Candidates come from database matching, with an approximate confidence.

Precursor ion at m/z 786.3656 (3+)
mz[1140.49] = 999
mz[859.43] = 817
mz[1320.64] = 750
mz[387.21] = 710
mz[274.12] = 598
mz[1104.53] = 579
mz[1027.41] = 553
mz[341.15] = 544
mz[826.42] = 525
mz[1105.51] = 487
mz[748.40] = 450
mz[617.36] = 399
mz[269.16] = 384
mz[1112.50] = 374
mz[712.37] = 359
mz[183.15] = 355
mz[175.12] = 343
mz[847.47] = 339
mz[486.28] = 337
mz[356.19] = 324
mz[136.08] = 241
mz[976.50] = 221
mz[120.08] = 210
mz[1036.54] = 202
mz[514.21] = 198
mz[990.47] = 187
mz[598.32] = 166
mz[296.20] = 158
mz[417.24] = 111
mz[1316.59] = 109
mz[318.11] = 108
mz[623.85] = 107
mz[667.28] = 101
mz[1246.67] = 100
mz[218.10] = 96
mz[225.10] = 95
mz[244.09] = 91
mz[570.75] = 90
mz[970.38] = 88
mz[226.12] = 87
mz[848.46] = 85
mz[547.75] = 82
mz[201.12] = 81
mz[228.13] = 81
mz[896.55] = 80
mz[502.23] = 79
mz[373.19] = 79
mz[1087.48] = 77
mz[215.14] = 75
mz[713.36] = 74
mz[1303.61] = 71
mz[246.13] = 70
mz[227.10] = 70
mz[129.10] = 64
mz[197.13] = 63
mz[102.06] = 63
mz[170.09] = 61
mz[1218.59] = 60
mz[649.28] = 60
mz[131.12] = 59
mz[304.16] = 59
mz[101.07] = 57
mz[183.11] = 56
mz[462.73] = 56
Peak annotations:
102.06,immonium E
120.08,immonium F
269.16,y2+
356.19,y3+
514.21,b10++
570.75,b11++
598.32,y5+
667.28,b6+
712.37,y6+
859.43,y7+
970.38,b9+
990.47,y8+
1027.41,b10+
1087.48,y9-NH3+
1104.53,y9+
1112.50,a11+
1140.49,b11+
Peptide call: VNNHDSSTN(deam)GLINMFNELSHL
Probability correct: 0.75
Competing matches: VN(deam)NHDSSTNGLINMFNELSHL 0.10; VNN(deam)HDSSTNGLINMFNELSHL 0.05
The doubt is over which residue is modified.
Protein: Glucose-6-phosphate isomerase, glycosomal (PGI, P13377); Organism: Trypanosoma brucei

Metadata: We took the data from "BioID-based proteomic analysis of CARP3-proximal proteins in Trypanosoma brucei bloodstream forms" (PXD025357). Sample source (organism): Trypanosoma brucei. The sample: material: cells; time: bloodstream form. Proteolysis was carried out with trypsin. These spectra were measured on Q Exactive. Where isotope peaks gave a fragment's charge, it was converted to its singly charged m/z.